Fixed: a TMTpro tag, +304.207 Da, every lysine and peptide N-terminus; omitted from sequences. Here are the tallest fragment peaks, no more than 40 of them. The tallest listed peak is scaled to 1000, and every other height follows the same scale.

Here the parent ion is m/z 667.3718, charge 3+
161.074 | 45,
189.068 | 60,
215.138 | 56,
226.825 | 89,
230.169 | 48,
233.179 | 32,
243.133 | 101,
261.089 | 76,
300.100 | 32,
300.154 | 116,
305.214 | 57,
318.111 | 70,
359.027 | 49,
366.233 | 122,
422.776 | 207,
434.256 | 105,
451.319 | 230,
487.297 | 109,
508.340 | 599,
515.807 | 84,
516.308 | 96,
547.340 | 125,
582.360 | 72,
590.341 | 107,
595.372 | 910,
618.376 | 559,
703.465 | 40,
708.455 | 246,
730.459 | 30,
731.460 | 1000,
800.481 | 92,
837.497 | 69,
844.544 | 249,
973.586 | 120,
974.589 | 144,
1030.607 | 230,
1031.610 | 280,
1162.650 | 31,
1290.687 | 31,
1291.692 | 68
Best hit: DLGPIIDDFQMK (confidence 0.90)
Elemental formula: C78[13C]14H148N16[15N]4O26S | Backbone bonds with an ion: 5 of 11 | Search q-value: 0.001 | Protein: Uncharacterized protein (Bd3693, Q6MH64) | Protein positions: 147-158 | Protein's organism: Bdellovibrio bacteriovorus | Measured neutral mass: 1999.094 Da | Order not shown by the fragments: D1-G3, P4-I5, I6-F9
Assigned peaks:
| m/z | ion |
|---|---|
| 305.214 | whole tag |
| 451.319 | y1 |
| 582.360 | y2 |
| 590.341 | b3 |
| 800.481 | b5 |
| 1290.687 | b9 |
Probable co-eluting peptide: ELALLEGMEISGK (3+, m/z 666.72): y2 508.340, b2 547.340, y3 595.372, b3 618.376, y4 708.455, b4 731.460, y5 837.497, b5 844.544, b6 973.586, b7 1030.607

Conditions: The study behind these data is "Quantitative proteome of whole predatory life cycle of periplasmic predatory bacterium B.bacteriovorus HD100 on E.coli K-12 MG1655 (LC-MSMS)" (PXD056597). The biological source of the sample is Bdellovibrio bacteriovorus HD100. Sample conditions: strain: HD100 and K-12 MG1655; material: cell pellet; genotype: wild type; medium: Ca/HEPES buffer. The sample was digested using trypsin. The mass spectrometer was Orbitrap Fusion Lumos.